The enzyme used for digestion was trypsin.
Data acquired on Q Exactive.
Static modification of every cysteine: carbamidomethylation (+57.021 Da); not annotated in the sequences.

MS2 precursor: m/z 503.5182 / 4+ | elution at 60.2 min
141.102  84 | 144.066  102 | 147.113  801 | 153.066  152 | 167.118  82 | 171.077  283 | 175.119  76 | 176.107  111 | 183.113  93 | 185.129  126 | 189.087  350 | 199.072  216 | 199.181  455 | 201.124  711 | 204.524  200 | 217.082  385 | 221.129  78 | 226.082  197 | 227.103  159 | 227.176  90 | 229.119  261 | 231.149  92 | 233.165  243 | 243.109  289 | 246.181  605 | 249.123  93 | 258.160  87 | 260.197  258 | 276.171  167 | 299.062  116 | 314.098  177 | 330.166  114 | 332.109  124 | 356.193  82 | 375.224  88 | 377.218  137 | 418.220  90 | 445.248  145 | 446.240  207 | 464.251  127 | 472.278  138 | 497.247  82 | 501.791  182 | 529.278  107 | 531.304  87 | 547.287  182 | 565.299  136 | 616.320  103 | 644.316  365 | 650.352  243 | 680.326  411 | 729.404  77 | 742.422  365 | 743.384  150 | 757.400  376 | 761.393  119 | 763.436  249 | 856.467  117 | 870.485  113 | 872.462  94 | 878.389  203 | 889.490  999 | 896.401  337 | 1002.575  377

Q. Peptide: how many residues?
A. The peptide is 17 residues long.

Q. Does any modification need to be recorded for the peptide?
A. None to report.

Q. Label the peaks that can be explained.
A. y1 +K 147.113, y2 +V 246.181, y3 +E 375.224, y4 +P 472.278, y6 +NR 742.422, y7 +F 889.490, y7^2+ 445.248, y8 +I 1002.575, y8^2+ 501.791, b2 +KF 276.171, b3 +T 377.218, b4 +S 464.251, b5 +T 565.299, b6 +D 680.326, b8 +TD 896.401, y7-17 872.462, b2-18 258.160, b4-18 446.240, b5-18 547.287, b8-18 878.389, b13-18^2+ 761.393, int TS-18 171.077, int TS 189.087, int TD-18 199.072, int II-28 199.181, int DI-28 201.124, int TD 217.082, int FT-28 221.129, int PE 227.103, int II 227.176, int DI 229.119, int FT 249.123, int DTD-18 314.098, int TDI 330.166, int DTD 332.109, int FNR 418.220, int NRPE 497.247, int IFNR 531.304

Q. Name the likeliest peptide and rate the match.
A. KFTSTDTDIIFNRPEVK
Conf.: 0.99

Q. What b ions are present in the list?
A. b2, b3, b4, b5, b6 and b8.

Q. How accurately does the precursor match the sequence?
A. With a calculated m/z of 503.5178, the error comes to +0.7 ppm.

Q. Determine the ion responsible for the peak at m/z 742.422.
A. m/z 742.422 = y6; the last 6 residues (NRPEVK), charge 1+.

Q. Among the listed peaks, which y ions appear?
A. y1, y2, y3, y4, y6, y7 and y8.